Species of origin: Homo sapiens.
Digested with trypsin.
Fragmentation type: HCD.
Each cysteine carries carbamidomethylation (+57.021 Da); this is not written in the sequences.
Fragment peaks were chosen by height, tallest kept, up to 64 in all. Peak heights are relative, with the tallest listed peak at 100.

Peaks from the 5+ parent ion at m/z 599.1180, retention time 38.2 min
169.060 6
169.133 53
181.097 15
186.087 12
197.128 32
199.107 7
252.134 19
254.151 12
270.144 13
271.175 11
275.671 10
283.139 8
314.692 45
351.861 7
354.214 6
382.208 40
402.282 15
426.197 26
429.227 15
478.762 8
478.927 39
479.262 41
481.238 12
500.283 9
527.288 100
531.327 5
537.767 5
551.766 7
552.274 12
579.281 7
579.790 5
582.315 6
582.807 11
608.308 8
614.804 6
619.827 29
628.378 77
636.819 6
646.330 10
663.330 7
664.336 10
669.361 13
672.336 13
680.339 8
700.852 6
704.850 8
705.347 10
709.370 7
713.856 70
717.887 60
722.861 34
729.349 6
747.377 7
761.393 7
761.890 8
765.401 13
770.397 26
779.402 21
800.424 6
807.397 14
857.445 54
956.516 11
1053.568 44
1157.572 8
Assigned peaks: 402.28 -> y3 +VRK | 531.33 -> y4 +E | 628.38 -> y5 +P | 314.69 -> y5²⁺ | 800.42 -> y7 +GD | 857.45 -> y8 +G | 429.23 -> y8²⁺ | 956.52 -> y9 +V | 478.76 -> y9²⁺ | 1053.57 -> y10 +P | 527.29 -> y10²⁺ | 351.86 -> y10³⁺ | 619.83 -> y12²⁺ +GQ | 669.36 -> y13²⁺ +V | 717.89 -> y14²⁺ +P | 478.93 -> y14³⁺ | 199.11 -> b2 +PT | 270.14 -> b3 +A | 481.24 -> b5 +PN | 552.27 -> b6 +A | 680.34 -> b7 +Q | 551.77 -> b11²⁺ | 608.31 -> b12²⁺ +L | 636.82 -> b13²⁺ +G | 672.34 -> b14²⁺ +A | 722.86 -> b15²⁺ +T | 779.40 -> b16²⁺ +L | 582.32 -> y11-H2O²⁺ | 582.81 -> y11-NH3²⁺ | 709.37 -> y14-NH3²⁺ | 181.10 -> b2-H2O | 252.13 -> b3-H2O | 663.33 -> b14-H2O²⁺ | 713.86 -> b15-H2O²⁺ | 770.40 -> b16-H2O²⁺ | 169.13 -> int(PV-CO) | 186.09 -> int(NA) | 197.13 -> int(PV) | 254.15 -> int(PVG) | 283.14 -> int(APN) | 382.21 -> int(PVGQ) | 426.20 -> int(PVGGD) | 479.26 -> int(PVGQP)
Call: PTAPNAQTPSHLGATLPVGQPVGGDPEVRK
Confidence: 0.99
Calculated mass: 2990.5574 Da | Mass error: -1.3 ppm | Explained intensity: 86% | Backbone bonds with an ion: 20 of 29 | Protein: SHC-transforming protein 1 (SHC1, P29353) | Protein positions: 379-408 | Protein's organism: Homo sapiens | Precursor neutral mass: 2990.554 Da | Stretches of unproven order: P1-T2, P4-N5, T8-H11, G19-Q20, G24-D25, V28-K30